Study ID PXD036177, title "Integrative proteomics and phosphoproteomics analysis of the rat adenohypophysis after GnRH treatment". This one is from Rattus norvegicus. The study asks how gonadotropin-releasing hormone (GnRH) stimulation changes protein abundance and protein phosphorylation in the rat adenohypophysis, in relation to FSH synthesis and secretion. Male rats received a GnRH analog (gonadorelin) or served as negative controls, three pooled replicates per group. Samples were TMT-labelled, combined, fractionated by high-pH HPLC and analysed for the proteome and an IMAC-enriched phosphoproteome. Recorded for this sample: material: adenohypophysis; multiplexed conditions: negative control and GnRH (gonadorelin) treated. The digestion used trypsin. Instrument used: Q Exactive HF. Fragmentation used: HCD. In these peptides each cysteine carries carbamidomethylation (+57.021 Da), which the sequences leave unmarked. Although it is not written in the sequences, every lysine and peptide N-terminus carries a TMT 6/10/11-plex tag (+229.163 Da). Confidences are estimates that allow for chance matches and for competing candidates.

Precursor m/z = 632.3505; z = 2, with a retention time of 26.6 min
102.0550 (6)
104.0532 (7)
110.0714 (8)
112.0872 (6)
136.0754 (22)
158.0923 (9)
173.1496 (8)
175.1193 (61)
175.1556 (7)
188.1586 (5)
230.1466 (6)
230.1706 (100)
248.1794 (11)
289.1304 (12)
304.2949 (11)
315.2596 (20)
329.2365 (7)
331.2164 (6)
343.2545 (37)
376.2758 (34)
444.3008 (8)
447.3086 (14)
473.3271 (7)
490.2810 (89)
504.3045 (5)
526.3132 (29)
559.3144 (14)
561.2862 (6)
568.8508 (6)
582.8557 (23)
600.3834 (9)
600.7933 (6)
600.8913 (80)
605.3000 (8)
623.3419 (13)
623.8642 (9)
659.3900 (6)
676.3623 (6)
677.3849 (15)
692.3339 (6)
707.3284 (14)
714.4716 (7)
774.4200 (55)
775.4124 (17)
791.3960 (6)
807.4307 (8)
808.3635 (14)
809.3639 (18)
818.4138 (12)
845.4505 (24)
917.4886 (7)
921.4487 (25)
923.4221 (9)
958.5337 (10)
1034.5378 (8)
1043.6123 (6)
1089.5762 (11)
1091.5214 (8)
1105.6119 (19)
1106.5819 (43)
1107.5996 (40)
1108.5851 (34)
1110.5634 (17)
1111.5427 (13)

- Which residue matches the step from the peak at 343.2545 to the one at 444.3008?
  The interval measures 101.0463 and matches threonine (T), residue mass 101.0477.

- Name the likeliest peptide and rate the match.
  ITQSN(+0.98)AIMR
Match probability: 0.99
Close rivals: none found

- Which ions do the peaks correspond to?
  175.1193 (y1); 490.2810 (y4); 605.3000 (y5); 692.3339 (y6); 921.4487 (y8); 343.2545 (b1); 444.3008 (b2); 659.3900 (b4); 774.4200 (b5); 845.4505 (b6); 958.5337 (b7); 1089.5762 (b8); 158.0923 (y1-NH3); 289.1304 (y2-NH3); 315.2596 (a1); 623.3419 (p-H2O²⁺); 104.0532 (imm M); 112.0872 (imm R-NH3); 230.1706 (intact tag)

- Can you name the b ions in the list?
  b1, b2, b4, b5, b6, b7 and b8.

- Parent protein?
  Glutathione S-transferase Mu 1 (Gstm1, P04905), residues 70 to 78 (other genes whose proteins hold it: 2).